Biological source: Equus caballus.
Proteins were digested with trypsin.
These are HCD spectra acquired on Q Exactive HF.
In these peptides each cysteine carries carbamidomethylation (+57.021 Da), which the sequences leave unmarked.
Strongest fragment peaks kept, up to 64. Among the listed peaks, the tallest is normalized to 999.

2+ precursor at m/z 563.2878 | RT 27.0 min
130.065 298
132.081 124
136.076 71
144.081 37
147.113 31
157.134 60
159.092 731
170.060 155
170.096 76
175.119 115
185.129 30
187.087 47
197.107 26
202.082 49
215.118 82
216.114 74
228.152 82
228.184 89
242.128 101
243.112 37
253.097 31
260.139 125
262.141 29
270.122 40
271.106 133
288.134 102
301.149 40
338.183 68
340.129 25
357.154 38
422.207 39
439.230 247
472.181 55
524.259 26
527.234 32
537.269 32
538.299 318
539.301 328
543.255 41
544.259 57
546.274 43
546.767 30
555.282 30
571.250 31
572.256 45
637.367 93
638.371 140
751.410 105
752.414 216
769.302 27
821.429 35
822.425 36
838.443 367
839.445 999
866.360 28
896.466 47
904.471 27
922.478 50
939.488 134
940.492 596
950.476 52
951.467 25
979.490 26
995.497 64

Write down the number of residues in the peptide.
Peptide length = 9 residues.

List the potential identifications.
#1 WTSNVVTYR (prob. 0.99)

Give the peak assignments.
Imm-Y	136.076
Imm-W	159.092
y1	175.119
a2	260.139
b2-H2O	270.122
b2	288.134
int(SNV)	301.149
y2	338.183
b3-H2O	357.154
y3-NH3	422.207
y3	439.230
b4-NH3	472.181
y4	538.299
b5-NH3	571.250
y5	637.367
y6	751.410
y7	838.443
y8	939.488

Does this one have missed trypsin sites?
There are none.